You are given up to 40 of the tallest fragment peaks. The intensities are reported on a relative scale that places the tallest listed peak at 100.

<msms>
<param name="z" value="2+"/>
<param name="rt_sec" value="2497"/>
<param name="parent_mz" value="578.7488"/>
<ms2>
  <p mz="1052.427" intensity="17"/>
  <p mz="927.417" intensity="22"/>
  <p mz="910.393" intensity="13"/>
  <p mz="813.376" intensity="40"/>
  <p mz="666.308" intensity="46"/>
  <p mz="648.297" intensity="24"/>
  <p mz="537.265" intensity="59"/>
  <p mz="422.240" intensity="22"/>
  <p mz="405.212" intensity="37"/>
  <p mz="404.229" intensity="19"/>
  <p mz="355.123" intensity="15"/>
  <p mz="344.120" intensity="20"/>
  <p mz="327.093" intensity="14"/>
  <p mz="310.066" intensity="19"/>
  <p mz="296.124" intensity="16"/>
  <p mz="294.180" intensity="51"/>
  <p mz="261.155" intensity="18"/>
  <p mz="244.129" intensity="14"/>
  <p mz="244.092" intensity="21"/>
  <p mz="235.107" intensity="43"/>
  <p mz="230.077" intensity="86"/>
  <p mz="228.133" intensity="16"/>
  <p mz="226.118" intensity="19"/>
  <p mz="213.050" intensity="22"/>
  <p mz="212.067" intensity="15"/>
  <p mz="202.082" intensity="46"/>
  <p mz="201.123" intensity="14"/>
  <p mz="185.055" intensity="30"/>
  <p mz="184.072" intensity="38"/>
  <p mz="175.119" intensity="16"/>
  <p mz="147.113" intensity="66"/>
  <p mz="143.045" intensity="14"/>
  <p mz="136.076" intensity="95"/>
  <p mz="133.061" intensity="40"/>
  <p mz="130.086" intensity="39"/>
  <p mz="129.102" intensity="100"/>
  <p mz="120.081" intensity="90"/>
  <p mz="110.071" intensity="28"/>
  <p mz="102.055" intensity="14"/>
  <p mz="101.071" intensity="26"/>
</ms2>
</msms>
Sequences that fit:
1. NDNFEDQFK	confident
Modifications: none; Elemental formula: C50H69N13O19; Monoisotopic mass: 1155.4833 Da; Protein match: Epidermal growth factor receptor pathway substrate clone 15, isoform A (Eps-15, Q9W111); Observed mass: 1155.483 Da
Peak assignments:
101.07	imm. Q
102.06	imm. E
120.08	imm. F
129.10	y1-H2O
130.09	y1-NH3
147.11	y1
202.08	a2
212.07	b2-H2O
213.05	b2-NH3
230.08	b2
244.09	internal DQ
294.18	y2
327.09	b3-NH3
344.12	b3
404.23	y3-H2O
405.21	y3-NH3
422.24	y3
537.27	y4
648.30	y5-H2O
666.31	y5
813.38	y6
910.39	y7-NH3
927.42	y7

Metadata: The sample derives from Drosophila melanogaster. The peptides result from digestion with trypsin. Instrument and fragmentation method: Q Exactive, HCD.